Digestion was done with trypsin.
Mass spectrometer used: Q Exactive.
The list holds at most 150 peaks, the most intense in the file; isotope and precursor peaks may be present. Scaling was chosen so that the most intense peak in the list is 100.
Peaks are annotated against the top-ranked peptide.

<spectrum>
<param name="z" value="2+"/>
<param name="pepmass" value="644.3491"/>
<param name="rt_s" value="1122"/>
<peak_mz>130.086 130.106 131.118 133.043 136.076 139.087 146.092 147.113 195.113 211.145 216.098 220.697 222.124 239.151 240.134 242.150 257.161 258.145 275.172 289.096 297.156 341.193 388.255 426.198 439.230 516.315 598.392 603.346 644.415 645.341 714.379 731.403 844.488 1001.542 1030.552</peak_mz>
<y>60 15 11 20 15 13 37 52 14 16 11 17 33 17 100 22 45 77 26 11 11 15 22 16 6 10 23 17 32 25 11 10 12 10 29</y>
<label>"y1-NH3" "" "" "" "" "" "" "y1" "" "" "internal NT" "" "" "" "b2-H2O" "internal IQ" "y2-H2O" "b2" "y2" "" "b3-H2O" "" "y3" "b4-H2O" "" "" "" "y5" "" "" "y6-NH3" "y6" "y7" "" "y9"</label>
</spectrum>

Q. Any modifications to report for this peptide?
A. No modifications to list.

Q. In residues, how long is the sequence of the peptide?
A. Peptide length = 11 residues.

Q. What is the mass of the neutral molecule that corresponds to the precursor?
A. Mass (neutral) 1286.684 Da, computed as (m/z − 1.00728) × 2.

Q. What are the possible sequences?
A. EKGEIQNTLQK [0.99]

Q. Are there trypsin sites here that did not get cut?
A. 1 skipped, after K2.

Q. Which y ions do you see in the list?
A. y1, y2, y3, y5, y6, y7 and y9.